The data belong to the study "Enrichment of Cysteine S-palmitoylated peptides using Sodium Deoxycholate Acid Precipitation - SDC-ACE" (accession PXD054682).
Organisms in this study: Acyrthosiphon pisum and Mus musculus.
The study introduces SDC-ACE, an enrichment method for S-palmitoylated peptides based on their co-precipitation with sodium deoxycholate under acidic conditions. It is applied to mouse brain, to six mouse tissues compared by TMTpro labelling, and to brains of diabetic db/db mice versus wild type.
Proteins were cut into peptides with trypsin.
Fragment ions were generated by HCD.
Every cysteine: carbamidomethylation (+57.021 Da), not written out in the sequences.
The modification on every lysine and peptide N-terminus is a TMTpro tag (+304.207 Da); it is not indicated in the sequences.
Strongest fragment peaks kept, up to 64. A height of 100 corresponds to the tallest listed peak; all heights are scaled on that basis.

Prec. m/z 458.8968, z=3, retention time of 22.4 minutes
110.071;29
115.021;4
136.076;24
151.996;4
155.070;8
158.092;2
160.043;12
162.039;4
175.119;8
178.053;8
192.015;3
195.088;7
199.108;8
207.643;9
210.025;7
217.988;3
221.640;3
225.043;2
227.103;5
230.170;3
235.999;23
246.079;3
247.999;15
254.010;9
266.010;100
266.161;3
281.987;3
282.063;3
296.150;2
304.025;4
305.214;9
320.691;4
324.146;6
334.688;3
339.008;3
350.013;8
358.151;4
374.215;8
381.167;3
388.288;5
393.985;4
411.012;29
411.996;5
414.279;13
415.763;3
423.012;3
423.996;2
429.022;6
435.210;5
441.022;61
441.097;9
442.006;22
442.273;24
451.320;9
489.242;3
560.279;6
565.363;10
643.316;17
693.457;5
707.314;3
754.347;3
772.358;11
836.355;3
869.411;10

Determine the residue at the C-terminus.
That is arginine (R).

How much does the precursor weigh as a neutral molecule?
First m/z − 1.00728, then × 3: 1373.669 Da.

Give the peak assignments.
110.07 = imm H, 158.09 = y1-NH3+, 175.12 = y1+, 221.64 = b1++, 305.21 = whole tag, 334.69 = b3++, 374.22 = y3+, 414.28 = a1+, 442.27 = b1+, 489.24 = y4+, 560.28 = y5+, 643.32 = y6-CH4SO+, 707.31 = y6+, 772.36 = y7-CH4SO+, 836.36 = y7+, 869.41 = y8-CH4SO+

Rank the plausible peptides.
HPEM(ox)ADQAR
Assignment confidence: near certain

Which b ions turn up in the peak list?
b1 and b3.